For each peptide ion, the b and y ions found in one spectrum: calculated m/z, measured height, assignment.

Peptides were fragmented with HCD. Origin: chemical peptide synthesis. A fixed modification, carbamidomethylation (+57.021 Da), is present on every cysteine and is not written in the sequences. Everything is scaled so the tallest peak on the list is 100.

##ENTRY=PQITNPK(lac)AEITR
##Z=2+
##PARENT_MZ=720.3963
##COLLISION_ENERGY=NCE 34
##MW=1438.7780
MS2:
886.499;100 (y7)
226.119;95 (b2)
1101.590;75 (y9)
1214.674;61 (y10)
1000.542;33 (y8)
339.203;23 (b3)
175.119;22 (y1)
1342.733;10 (y11)
589.330;9 (y5)
440.250;8 (b4)
789.446;7 (y6)
443.753;7 (y7 2+)
554.293;7 (b5)
389.251;6 (y3)
518.293;4 (y4)
276.167;3 (y2)
END

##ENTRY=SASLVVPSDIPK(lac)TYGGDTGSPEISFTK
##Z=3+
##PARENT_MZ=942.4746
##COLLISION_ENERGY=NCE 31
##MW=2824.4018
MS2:
458.261;100 (b5)
359.193;77 (b4)
821.440;68 (y7)
482.261;58 (y4)
1295.611;57 (y13)
246.108;52 (b3)
557.329;48 (b6)
1458.675;44 (y14)
928.949;41 (y17 2+)
1066.542;41 (y10)
298.176;38 (y5 2+)
395.229;35 (y3)
965.494;28 (y9)
595.345;24 (y5)
1238.590;22 (y12)
248.160;20 (y2)
159.076;20 (b2)
147.113;17 (y1)
985.491;15 (y18 2+)
880.423;15 (y16 2+)
880.441;15 (b17 2+)
969.525;12 (b10)
908.472;11 (y8)
1116.039;10 (b22 2+)
648.309;9 (y13 2+)
1559.722;9 (y15)
1181.568;8 (y11)
1184.581;7 (y22 2+)
1002.992;5 (b20 2+)
1856.891;5 (y17)
1530.805;3 (b14)
1135.047;2 (y21 2+)
684.374;2 (b13 2+)
1172.581;2 (b23 2+)
1759.839;2 (y16)
1759.875;2 (b17)
654.382;1 (b7)
591.288;1 (y11 2+)
END

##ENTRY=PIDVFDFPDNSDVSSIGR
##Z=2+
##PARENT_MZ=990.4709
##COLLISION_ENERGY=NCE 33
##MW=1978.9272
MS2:
175.119;100 (y1)
326.171;17 (b3)
1146.539;13 (y11)
1293.607;8 (y12)
211.144;4 (b2)
1408.634;4 (y13)
934.459;4 (y9)
1555.702;4 (y14)
425.239;4 (b4)
618.357;3 (y6)
687.335;3 (b6)
END

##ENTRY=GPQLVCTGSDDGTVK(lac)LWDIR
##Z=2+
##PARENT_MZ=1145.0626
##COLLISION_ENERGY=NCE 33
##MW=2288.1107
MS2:
288.203;100 (y2)
283.140;52 (b3)
396.224;41 (b4)
1159.647;34 (y9)
1533.754;33 (y13)
175.119;24 (y1)
1634.802;24 (y14)
1274.674;20 (y10)
495.293;19 (b5)
902.509;19 (y6)
702.393;17 (y5)
589.309;16 (y4)
403.230;13 (y3)
1476.733;11 (y12)
155.081;10 (b2)
1389.701;9 (y11)
1001.578;5 (y7)
813.392;2 (b8)
END

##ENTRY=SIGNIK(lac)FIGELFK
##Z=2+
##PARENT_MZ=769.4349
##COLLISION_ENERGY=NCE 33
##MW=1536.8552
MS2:
853.482;100 (y7)
1053.598;98 (y8)
201.123;73 (b2)
706.413;60 (y6)
593.329;57 (y5)
147.113;54 (y1)
294.181;49 (y2)
372.188;30 (b4)
1337.746;29 (y11)
1166.682;29 (y9)
485.272;23 (b5)
407.265;20 (y3)
258.145;17 (b3)
1280.725;14 (y10)
343.198;11 (b6 2+)
END

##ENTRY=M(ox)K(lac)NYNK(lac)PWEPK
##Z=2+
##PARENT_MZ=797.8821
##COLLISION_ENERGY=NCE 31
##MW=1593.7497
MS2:
244.166;100 (y2)
656.340;83 (y5)
348.159;44 (b2)
147.113;43 (y1)
676.303;34 (b9 2+)
1247.605;31 (y9)
462.202;22 (b3)
1133.563;21 (y8)
939.424;21 (b6)
856.456;16 (y6)
970.499;15 (y7)
373.208;14 (y3)
724.829;14 (b10 2+)
625.265;10 (b4)
470.216;9 (b6 2+)
1351.599;8 (b9)
739.308;6 (b5)
611.782;3 (b8 2+)
559.287;1 (y4)
END

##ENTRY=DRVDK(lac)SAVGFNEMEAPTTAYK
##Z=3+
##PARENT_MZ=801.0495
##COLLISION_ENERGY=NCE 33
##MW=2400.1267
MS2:
680.361;100 (y6)
1000.506;90 (b9)
844.416;86 (b7)
943.484;86 (b8)
880.441;63 (y8)
751.398;61 (y7)
1011.482;54 (y9)
1147.574;38 (b10)
486.231;24 (b4)
695.833;23 (b12 2+)
310.176;23 (y2)
1140.524;20 (y10)
147.113;20 (y1)
381.213;20 (y3)
1390.660;20 (b12)
773.379;19 (b6)
861.394;16 (b15 2+)
482.261;16 (y4)
686.347;15 (b5)
1261.617;14 (b11)
1254.567;12 (y11)
340.684;11 (y6 2+)
1458.657;10 (y13)
272.135;6 (b2)
422.712;6 (b7 2+)
500.757;5 (b9 2+)
1401.635;4 (y12)
387.193;4 (b6 2+)
END

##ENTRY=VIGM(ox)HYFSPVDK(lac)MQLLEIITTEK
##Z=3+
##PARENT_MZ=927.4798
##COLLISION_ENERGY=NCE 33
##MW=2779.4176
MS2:
946.546;100 (y8)
478.251;99 (y4)
833.461;77 (y7)
1059.630;72 (y9)
951.439;63 (b8)
591.335;56 (y5)
1262.587;52 (b11)
1187.688;48 (y10)
704.419;42 (y6)
213.160;41 (b2)
377.203;37 (y3)
1147.560;37 (b10)
864.407;34 (b7)
731.855;31 (b12 2+)
1318.729;31 (y11)
147.113;28 (y1)
717.339;23 (b6)
1462.703;20 (b12)
276.155;17 (y2)
917.947;14 (b15 2+)
797.376;12 (b13 2+)
861.405;10 (b14 2+)
1593.744;10 (b13)
554.276;9 (b5)
270.181;7 (b3)
1633.872;6 (y13)
631.797;5 (b11 2+)
524.750;4 (b9 2+)
END

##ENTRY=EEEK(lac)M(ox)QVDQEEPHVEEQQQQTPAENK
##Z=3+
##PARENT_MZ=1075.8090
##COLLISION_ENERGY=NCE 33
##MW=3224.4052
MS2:
461.235;100 (y4)
261.156;88 (y2)
330.172;86 (y6 2+)
259.092;60 (b2)
1246.070;60 (y21 2+)
588.251;50 (b4)
390.198;33 (y3)
1074.993;29 (y18 2+)
388.135;25 (b3)
147.113;20 (y1)
1182.041;20 (y20 2+)
1132.507;20 (y19 2+)
1010.964;11 (y17 2+)
END

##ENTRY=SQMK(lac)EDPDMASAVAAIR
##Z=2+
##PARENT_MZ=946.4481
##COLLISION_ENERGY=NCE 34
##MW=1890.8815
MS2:
1101.572;100 (y11)
216.098;34 (b2)
1216.599;31 (y12)
1345.642;28 (y13)
889.492;18 (y9)
175.119;13 (y1)
1545.758;10 (y14)
687.415;10 (y7)
430.277;9 (y4)
758.452;8 (y8)
347.138;8 (b3)
1676.798;5 (y15)
1004.519;5 (y10)
547.254;4 (b4)
600.383;4 (y6)
359.240;4 (y3)
288.203;3 (y2)
529.346;3 (y5)
791.324;2 (b6)
676.297;1 (b5)
END

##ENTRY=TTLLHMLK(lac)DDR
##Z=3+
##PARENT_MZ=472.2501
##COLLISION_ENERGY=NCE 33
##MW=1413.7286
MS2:
849.413;100 (y6)
493.740;77 (y7 2+)
290.146;65 (y2)
718.373;64 (y5)
986.472;38 (y7)
175.119;34 (y1)
605.289;32 (y4)
550.282;19 (y8 2+)
203.103;17 (b2)
405.173;15 (y3)
606.824;11 (y9 2+)
1099.556;9 (y8)
657.348;5 (y10 2+)
566.330;2 (b5)
303.148;2 (y4 2+)
316.187;1 (b3)
425.210;1 (y6 2+)
359.690;1 (y5 2+)
283.668;1 (b5 2+)
END

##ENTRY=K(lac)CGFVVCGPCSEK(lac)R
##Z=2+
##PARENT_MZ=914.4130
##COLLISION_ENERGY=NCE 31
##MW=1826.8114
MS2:
175.119;100 (y1)
418.175;35 (b3)
1237.516;25 (b10)
375.235;20 (y2)
905.415;11 (y7)
619.262;10 (b10 2+)
565.244;9 (b4)
763.381;8 (b6)
1410.650;3 (y11)
539.246;2 (b9 2+)
END

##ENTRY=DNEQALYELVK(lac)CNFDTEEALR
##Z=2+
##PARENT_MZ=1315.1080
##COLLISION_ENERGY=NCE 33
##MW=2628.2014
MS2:
175.119;100 (y1)
718.373;87 (y6)
359.120;58 (b3)
1094.511;46 (y9)
558.215;43 (b5)
END

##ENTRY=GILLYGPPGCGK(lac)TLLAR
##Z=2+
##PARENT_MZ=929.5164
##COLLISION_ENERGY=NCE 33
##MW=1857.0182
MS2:
649.848;100 (y12 2+)
1298.688;79 (y12)
284.197;64 (b3)
171.113;17 (b2)
397.281;11 (b4)
830.509;10 (y7)
175.119;8 (y1)
1047.562;6 (y9)
246.156;5 (y2)
359.240;5 (y3)
573.372;4 (y5)
472.324;3 (y4)
773.488;2 (y6)
560.344;1 (b5)
617.366;1 (b6)
524.284;1 (y9 2+)
END